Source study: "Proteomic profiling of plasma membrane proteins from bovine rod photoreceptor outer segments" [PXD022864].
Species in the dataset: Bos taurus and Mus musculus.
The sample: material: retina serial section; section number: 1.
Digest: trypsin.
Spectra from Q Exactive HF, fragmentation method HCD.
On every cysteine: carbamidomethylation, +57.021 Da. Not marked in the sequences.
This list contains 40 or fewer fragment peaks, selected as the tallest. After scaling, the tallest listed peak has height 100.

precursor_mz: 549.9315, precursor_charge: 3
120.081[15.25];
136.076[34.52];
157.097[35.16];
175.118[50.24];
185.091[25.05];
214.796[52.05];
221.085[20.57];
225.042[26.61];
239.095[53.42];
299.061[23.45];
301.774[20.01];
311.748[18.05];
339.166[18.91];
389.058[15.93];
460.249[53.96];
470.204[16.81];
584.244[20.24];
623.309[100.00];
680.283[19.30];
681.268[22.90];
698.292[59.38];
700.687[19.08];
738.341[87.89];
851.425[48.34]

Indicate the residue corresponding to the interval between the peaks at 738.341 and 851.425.
Peak-to-peak difference 113.084; matches leucine or isoleucine (L/I), residue mass 113.084.

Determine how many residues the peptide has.
15 residues in total.

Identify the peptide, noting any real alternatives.
#1 SPPGMNNVLDYGLDR [very high, 99%]

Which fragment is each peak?
mz,ion
136.076,immonium Y
157.097,a2
175.118,y1
185.091,b2
339.166,b4
460.249,y4
470.204,b5
584.244,b6
623.309,y5
680.283,b7-18
681.268,b7-17
698.292,b7
738.341,y6
851.425,y7

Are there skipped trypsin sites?
Count: 0.